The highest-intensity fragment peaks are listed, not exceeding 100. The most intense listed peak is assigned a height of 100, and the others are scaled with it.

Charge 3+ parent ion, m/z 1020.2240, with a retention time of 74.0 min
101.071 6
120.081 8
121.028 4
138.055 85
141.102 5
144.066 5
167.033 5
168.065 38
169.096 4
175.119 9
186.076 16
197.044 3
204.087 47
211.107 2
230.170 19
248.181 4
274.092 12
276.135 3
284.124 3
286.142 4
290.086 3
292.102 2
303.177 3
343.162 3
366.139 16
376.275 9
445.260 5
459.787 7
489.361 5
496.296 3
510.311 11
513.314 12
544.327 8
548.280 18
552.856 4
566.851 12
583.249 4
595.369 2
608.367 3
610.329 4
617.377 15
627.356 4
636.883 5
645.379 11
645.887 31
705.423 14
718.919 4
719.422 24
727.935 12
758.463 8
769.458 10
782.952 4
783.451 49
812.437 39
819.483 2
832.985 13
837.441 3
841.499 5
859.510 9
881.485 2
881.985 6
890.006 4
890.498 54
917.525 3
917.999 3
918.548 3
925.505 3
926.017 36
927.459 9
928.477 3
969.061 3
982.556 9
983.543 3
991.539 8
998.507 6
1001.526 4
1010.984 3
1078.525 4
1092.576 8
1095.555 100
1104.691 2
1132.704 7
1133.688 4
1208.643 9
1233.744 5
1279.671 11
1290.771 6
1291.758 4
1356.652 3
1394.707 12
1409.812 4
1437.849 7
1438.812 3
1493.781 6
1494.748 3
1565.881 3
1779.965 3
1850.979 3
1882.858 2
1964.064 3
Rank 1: [TMT6plex]-TK[TMT6plex]TETITGFQVDAIPAN[Deamidated]GQNPIQR (almost certain, 99%)
Modified residues: a TMT 6/10/11-plex tag on the N-terminus, a TMT 6/10/11-plex tag on K2 and deamidation on N17
Elemental formula: C128[13C]8H222N34[15N]2O43
Calculated mass: 3057.6501 Da
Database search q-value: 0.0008
Residues whose order the peaks leave open: T1-E4, G18-Q19, P21-I22
Peak identities: [(101.071, "Imm-Q"), (120.081, "Imm-F"), (141.102, "internal-PA-CO"), (169.096, "internal-PA"), (175.119, "y1"), (230.170, "whole tag"), (276.135, "internal-FQ"), (284.124, "internal-PAN[Deamidated]"), (286.142, "internal-VDA"), (303.177, "y2"), (343.162, "internal-QVD"), (459.787, "b4^2"), (510.311, "b5^2"), (513.314, "y4"), (548.280, "y10^2"), (566.851, "b6^2"), (583.249, "internal-PAN[Deamidated]GQN"), (608.367, "b7-H2O^2"), (610.329, "y5-NH3"), (617.377, "b7^2"), (627.356, "y5"), (636.883, "b8-H2O^2"), (645.887, "b8^2"), (719.422, "b9^2"), (783.451, "b10^2"), (812.437, "y7"), (832.985, "b11^2"), (881.485, "b12-H2O^2"), (881.985, "b12-NH3^2"), (890.498, "b12^2"), (926.017, "b13^2"), (927.459, "y8"), (982.556, "b14^2"), (998.507, "y9"), (1078.525, "y10-NH3"), (1095.555, "y10"), (1132.704, "b6"), (1208.643, "y11"), (1233.744, "b7"), (1279.671, "y12"), (1290.771, "b8"), (1394.707, "y13"), (1437.849, "b9"), (1493.781, "y14"), (1565.881, "b10")]

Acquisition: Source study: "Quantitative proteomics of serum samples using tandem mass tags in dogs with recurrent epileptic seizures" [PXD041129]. Sample from Canis lupus. Digestion enzyme: trypsin. The mass spectrometer used for acquisition was Q Exactive.